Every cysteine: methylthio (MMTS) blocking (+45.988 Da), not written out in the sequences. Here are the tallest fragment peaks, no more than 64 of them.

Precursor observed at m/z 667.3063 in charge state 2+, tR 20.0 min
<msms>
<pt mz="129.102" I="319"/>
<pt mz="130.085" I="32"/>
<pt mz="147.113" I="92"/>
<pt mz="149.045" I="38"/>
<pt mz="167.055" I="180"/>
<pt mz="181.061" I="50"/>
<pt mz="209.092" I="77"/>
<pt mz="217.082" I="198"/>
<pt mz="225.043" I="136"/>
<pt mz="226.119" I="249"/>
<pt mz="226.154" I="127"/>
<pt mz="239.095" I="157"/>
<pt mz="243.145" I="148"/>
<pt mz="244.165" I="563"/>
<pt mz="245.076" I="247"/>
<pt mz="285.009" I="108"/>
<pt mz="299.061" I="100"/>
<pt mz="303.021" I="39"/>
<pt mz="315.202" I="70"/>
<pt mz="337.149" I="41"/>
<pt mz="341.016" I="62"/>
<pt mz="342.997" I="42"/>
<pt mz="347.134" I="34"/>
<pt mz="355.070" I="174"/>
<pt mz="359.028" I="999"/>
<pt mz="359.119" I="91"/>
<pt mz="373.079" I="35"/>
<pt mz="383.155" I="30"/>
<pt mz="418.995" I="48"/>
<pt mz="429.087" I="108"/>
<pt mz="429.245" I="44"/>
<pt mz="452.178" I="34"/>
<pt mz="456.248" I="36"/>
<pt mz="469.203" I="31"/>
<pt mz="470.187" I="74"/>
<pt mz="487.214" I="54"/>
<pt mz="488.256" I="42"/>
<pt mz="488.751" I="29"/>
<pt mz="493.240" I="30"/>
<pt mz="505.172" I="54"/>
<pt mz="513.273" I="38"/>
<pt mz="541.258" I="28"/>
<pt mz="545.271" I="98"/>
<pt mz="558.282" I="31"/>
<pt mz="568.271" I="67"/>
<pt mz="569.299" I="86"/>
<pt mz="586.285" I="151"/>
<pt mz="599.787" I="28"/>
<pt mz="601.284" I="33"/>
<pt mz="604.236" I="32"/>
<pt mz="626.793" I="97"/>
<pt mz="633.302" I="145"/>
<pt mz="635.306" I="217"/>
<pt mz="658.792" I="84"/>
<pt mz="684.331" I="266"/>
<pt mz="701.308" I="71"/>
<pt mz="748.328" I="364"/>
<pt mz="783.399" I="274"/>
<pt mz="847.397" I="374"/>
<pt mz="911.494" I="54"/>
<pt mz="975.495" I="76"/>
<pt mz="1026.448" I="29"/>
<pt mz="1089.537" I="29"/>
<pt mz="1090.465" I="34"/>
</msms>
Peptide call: DENKVDGM(+15.99)NAPK (99%)
Monoisotopic mass: 1332.5980 Da
Precursor error: +0.1 ppm
Share of listed intensity explained: 57%
Cleavages seen: 9 of 11
Protein match: Eukaryotic translation initiation factor 4B (EIF4B, P23588)
Position in protein: 526-537
Organism: Homo sapiens
Observed mass: 1332.598 Da
Annotated peaks: 129.102 y1-H2O | 130.085 y1-NH3 | 147.113 y1 | 217.082 a2 | 226.154 y2-H2O | 244.165 y2 | 245.076 b2 | 315.202 y3 | 359.119 b3 | 429.245 y4 | 469.203 b4-H2O | 470.187 b4-NH3 | 487.214 b4 | 513.273 y10-CH4SO++ | 545.271 y10++ | 568.271 b5-H2O | 569.299 y6-CH4SO | 586.285 b5 | 601.284 y11-NH3++ | 633.302 y6 | 635.306 p-CH4SO++ | 658.792 p-NH3++ | 684.331 y7-CH4SO | 701.308 b6 | 748.328 y7 | 783.399 y8-CH4SO | 847.397 y8 | 911.494 y9-CH4SO | 975.495 y9 | 1026.448 b10-CH4SO | 1089.537 y10

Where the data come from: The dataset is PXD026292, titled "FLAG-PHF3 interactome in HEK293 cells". The sample was sourced from Homo sapiens. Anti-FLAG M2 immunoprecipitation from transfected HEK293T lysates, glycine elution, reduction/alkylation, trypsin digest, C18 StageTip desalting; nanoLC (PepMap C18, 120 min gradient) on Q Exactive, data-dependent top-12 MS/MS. Experimental condition: strain: HEK293T; material: cells (anti-FLAG immunoprecipitate); treatment: empty vector control; time: 48 h after transfection; extract: glycine eluate, trypsin digest. The proteins underwent trypsin digestion. MS instrument: Q Exactive | fragmentation: HCD.